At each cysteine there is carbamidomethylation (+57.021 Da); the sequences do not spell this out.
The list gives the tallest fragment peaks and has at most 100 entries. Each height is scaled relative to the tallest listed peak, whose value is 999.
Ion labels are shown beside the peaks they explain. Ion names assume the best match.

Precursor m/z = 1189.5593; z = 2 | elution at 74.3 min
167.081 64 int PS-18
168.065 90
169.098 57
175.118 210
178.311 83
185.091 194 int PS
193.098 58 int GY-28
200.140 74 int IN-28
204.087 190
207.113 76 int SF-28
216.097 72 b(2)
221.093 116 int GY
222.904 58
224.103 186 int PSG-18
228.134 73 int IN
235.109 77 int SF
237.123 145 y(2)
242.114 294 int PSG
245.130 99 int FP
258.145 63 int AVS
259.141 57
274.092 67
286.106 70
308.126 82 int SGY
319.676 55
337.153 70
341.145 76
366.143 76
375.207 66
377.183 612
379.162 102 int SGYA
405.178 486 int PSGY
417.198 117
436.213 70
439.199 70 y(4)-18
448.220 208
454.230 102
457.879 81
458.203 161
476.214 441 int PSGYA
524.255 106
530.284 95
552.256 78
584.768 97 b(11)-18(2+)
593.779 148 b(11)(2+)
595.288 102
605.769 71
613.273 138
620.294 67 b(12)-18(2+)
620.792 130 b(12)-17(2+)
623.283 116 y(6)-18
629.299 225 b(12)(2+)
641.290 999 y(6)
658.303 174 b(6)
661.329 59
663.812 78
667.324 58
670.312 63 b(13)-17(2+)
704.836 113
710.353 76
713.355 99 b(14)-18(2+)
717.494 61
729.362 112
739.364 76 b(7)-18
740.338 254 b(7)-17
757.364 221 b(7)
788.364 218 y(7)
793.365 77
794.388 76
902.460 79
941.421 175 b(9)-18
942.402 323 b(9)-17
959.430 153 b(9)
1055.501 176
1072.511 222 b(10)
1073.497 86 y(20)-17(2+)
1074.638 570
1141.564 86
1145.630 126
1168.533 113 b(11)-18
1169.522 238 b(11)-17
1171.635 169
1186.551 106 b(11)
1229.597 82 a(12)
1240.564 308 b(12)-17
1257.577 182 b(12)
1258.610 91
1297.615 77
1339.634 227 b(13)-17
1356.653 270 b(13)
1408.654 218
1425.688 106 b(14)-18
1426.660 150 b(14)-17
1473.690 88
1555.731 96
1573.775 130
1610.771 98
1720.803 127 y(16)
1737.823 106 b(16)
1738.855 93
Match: QSFTGHVSDINAVSFFPSGYAF (almost certain)
Modified residues: none; Precursor error: +1.1 ppm; Share of listed intensity explained: 59%; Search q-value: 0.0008; From protein: Guanine nucleotide-binding protein subunit beta-4 (GNB4, A0A6J2CBS6); Location: 220-241; Protein's organism: Zalophus californianus; Measured neutral mass: 2377.104 Da

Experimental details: The sample was prepared from Zalophus californianus. Sample conditions: material: cerebrospinal fluid; setting: stranded animals in rehabilitation, collected post-mortem. For digestion, trypsin was used. Measured on Orbitrap Fusion Lumos.